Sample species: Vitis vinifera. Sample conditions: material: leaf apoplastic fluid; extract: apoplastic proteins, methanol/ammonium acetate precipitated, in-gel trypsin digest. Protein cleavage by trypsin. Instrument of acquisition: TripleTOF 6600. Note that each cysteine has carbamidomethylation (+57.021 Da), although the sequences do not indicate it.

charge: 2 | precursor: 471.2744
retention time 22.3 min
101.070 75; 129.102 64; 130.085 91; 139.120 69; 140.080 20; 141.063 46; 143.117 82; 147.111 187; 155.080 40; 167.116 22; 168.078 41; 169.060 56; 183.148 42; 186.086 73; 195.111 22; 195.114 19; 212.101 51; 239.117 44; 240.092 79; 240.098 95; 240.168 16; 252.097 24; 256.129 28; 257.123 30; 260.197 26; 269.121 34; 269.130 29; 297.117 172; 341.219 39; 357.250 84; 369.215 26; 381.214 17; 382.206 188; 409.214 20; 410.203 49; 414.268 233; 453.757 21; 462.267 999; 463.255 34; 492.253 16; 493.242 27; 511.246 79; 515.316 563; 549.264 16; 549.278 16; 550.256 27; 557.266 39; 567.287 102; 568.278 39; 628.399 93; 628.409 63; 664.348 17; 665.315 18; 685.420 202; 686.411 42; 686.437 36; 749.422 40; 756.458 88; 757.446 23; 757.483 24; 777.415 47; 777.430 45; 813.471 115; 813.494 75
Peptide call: QGAGITGPIK
Match confidence: firm
Could also be: none
Molecular formula: C41H72N12O13; Calculated mass: 940.5342 Da; Intensity explained: 72%; Backbone bonds with an ion: 9 of 9; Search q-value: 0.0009; Neutral mass: 940.534 Da
Peak labels: a1 = 101.070 | y1-H2O = 129.102 | y1-NH3 = 130.085 | y1 = 147.111 | internal-GP = 155.080 | b2-H2O = 168.078 | b2-NH3 = 169.060 | b2 = 186.086 | b3-NH3 = 240.098 | internal-TGP = 256.129 | b3 = 257.123 | y2 = 260.197 | b4-NH3 = 297.117 | y3 = 357.250 | internal-ITGP = 369.215 | b5-H2O = 409.214 | b5-NH3 = 410.203 | y4 = 414.268 | parent-H2O^2+ = 462.267 | b6-NH3 = 511.246 | y5 = 515.316 | b7-H2O = 567.287 | y6 = 628.399 | y7 = 685.420 | y8 = 756.458 | b9-H2O = 777.415 | y9 = 813.471